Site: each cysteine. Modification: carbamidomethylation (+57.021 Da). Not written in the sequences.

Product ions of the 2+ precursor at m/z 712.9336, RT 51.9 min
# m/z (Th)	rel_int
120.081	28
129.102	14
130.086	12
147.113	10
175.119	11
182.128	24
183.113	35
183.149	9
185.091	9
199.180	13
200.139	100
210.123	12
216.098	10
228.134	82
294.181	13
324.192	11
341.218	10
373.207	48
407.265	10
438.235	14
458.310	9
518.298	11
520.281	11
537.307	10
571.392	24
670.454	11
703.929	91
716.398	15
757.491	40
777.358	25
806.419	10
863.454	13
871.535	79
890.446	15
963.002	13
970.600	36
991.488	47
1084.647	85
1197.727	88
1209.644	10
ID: QVINVNSVLAVIR
Est. probability: 99%
Mods: none
Formula: C63H113N19O18
Precursor mass error: +1.1 ppm
Explained intensity: 64%
Cleavages seen: 9 of 12
Neutral mass: 1423.853 Da
Stretches of unproven order: Q1-V2, A10-I12
Assigned peaks:
y1 175.119
a2 200.139
b2-H2O 210.123
b2 228.134
b3-NH3 324.192
b3 341.218
b4-NH3 438.235
y4 458.310
b5-NH3 537.307
y5 571.392
y6 670.454
parent-H2O^2 703.929
y7 757.491
y8 871.535
y9 970.600
y10 1084.647
y11 1197.727

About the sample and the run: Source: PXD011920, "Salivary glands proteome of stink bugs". Conditions of this sample: material: salivary glands (mature females); extract: soluble protein, trypsin digest. Cleavage enzyme: trypsin. The peptides were measured on Q Exactive Plus.